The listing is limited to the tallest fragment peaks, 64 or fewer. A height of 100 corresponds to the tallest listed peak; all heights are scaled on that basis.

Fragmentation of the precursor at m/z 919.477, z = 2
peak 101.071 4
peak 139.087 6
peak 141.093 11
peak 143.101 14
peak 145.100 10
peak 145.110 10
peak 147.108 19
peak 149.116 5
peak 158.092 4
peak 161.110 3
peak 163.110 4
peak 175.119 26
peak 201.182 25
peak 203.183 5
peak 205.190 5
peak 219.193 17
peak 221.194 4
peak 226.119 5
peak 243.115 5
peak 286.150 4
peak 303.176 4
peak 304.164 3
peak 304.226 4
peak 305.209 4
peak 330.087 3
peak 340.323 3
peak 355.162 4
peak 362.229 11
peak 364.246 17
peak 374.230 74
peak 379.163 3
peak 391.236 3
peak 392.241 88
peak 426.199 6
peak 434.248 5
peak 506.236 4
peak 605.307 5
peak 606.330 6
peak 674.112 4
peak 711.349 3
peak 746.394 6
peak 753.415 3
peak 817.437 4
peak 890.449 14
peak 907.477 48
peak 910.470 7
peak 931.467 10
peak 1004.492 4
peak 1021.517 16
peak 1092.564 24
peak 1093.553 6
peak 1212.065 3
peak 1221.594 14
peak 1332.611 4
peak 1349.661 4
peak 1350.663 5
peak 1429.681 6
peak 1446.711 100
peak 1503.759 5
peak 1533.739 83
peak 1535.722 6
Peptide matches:
#1 (+304.21)-SPQEANPGFGFVQR (99%)
Mods: an iTRAQ 8-plex tag on the N-terminus | Formula: C75[13C]7H124N23[15N]O24 | Theoretical neutral mass: 1836.9426 Da | Explained intensity: 55% | Cleavages seen: 10 of 13 | Source protein: Protein kinase domain-containing protein (PCOR1329_LOCUS57454, A0ABN9VHE1) | Measured neutral mass: 1836.939 Da
Assigned peaks: 175.119 y1, 303.176 y2, 606.330 y5, 753.415 y6, 907.477 y8, 1021.517 y9, 1092.564 y10, 1221.594 y11, 1349.661 y12, 1446.711 y13, 392.241 b1, 746.394 b4, 817.437 b5, 931.467 b6, 158.092 y1-NH3, 286.150 y2-NH3, 890.449 y8-NH3, 1004.492 y9-NH3, 1332.611 y12-NH3, 1429.681 y13-NH3, 364.246 a1, 910.470 precursor-H2O^2+, 226.119 int. PQ, 304.164 int. GFV, 355.162 int. PQE, 426.199 int. PQEA, 506.236 int. PGFGF, 605.307 int. PGFGFV, 101.071 imm Q, 1350.663 y12 13C

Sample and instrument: Species sampled: Prorocentrum donghaiense. Recorded for this sample: material: cells; medium: K medium in filtered seawater (30 psu); itraq mix: 19, 22, 25 and 28 °C, two biological replicates each. The proteins were cleaved with trypsin. Spectra were acquired by HCD fragmentation; the instrument was Q Exactive.